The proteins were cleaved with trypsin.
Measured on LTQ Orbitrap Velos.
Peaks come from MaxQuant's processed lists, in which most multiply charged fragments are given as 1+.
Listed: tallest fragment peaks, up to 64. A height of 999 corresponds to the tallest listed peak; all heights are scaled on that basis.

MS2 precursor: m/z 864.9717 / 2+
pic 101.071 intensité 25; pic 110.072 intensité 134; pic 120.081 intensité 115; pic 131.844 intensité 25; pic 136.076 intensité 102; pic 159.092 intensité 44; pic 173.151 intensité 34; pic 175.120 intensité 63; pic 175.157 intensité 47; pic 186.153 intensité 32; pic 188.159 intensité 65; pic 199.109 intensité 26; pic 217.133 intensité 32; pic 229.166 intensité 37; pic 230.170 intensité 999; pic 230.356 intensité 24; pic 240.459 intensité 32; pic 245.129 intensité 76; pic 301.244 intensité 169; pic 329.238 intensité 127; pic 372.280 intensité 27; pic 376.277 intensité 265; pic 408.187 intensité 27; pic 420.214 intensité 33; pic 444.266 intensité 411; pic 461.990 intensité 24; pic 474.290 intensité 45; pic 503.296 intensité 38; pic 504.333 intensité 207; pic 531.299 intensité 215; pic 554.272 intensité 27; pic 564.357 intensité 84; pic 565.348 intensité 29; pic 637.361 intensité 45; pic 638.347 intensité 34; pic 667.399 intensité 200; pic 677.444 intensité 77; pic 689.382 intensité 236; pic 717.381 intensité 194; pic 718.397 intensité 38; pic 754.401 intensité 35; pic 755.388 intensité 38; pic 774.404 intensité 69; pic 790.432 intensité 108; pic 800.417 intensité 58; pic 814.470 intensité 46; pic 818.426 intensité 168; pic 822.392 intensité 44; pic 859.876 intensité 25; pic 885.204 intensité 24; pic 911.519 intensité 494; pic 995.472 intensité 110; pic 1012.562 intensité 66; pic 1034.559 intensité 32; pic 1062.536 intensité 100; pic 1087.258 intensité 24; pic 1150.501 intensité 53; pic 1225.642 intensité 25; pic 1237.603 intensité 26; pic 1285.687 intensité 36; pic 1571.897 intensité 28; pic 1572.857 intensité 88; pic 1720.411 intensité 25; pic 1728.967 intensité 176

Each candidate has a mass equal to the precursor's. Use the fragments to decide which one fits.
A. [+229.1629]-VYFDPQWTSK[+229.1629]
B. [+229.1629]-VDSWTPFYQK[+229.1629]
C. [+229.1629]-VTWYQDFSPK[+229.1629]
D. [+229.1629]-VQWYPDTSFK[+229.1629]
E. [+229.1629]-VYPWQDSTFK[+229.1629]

[+229.1629]-VDSWTPFYQK[+229.1629], labeled B.

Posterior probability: 0.99
Matched peaks:
230.170,whole tag
911.519,y_5
444.266,b_2
376.277,y_1
689.382,a_4
531.299,b_3
504.333,y_2
667.399,y_3
717.381,b_4
301.244,a_1
818.426,b_5
329.238,b_1
120.081,Imm-F
790.432,a_5
136.076,Imm-Y
1062.536,b_7
245.129,int(PF)
1012.562,y_6
800.417,b_5-H2O
814.470,y_4
159.092,Imm-W
503.296,a_3
1285.687,y_8
1034.559,a_7
217.133,int(PF-CO)
199.109,int(TP)
101.071,Imm-Q